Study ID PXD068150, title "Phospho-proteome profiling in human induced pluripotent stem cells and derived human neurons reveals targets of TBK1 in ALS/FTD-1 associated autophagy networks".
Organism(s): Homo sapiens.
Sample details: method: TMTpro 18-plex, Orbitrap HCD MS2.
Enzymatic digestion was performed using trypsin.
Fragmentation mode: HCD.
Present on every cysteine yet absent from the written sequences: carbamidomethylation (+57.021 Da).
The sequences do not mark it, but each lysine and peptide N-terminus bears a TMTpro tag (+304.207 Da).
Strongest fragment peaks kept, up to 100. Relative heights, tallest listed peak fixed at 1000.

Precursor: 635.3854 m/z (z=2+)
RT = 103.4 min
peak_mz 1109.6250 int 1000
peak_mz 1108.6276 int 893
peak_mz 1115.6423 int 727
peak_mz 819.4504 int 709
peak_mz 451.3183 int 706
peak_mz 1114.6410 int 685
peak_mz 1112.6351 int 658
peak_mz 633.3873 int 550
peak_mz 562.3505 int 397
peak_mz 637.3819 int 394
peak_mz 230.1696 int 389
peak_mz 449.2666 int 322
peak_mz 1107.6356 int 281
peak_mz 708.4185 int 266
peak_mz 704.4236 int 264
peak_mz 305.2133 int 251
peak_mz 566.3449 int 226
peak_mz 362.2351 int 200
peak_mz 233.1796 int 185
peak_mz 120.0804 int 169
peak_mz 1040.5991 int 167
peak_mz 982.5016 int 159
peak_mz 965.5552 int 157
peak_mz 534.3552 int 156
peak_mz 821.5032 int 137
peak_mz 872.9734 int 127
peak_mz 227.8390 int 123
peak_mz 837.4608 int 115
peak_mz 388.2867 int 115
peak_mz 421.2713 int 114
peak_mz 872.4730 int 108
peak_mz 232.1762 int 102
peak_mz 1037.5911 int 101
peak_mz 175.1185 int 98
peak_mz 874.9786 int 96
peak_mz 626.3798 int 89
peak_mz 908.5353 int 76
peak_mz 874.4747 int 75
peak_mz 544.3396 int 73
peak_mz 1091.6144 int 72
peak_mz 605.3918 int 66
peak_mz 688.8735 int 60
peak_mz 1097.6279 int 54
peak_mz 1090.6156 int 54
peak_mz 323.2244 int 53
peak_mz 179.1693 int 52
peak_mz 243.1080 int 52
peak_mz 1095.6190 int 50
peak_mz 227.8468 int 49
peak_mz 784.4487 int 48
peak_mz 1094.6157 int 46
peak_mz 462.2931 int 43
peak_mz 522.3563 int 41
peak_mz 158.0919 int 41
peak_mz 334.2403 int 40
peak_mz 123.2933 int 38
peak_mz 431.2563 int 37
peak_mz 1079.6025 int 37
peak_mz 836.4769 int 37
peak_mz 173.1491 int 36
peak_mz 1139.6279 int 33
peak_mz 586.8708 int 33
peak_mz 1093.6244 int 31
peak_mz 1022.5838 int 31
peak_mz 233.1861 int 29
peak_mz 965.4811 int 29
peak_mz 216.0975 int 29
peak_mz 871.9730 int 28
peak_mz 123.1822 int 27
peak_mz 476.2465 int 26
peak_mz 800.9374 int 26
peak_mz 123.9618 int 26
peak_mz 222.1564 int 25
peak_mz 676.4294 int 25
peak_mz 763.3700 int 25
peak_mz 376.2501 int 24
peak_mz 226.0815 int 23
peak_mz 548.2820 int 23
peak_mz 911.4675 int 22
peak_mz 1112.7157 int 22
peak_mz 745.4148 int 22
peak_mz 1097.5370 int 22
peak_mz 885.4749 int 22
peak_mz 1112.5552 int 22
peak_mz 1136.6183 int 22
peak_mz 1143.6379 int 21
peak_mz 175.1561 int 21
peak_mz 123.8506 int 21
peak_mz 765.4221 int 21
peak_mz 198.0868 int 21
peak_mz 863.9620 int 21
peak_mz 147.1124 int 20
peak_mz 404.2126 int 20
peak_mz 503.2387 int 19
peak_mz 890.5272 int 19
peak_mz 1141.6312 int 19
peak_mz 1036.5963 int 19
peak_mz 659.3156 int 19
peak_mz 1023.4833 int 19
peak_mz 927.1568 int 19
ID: GSLAADK [near certain]
PTMs: only the fixed ones
Formula: C43[13C]14H98N10[15N]4O17
Calculated mass: 1268.7585 Da
Precursor error: -1.8 ppm
Bonds covered: 6 of 6
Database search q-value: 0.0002
From protein: Peroxisomal multifunctional enzyme type 2 (HSD17B4, P51659)
Position in protein: 51-57
Taxon: Homo sapiens
Precursor neutral mass: 1268.756 Da
Identified fragments:
451.3183 y1
566.3449 y2
637.3819 y3
708.4185 y4
821.5032 y5
908.5353 y6
362.2351 b1
449.2666 b2
562.3505 b3
633.3873 b4
704.4236 b5
819.4504 b6
890.5272 y6-H2O
431.2563 b2-H2O
544.3396 b3-H2O
334.2403 a1
421.2713 a2
534.3552 a3
605.3918 a4
676.4294 a5
626.3798 p-H2O^2
305.2133 intact tag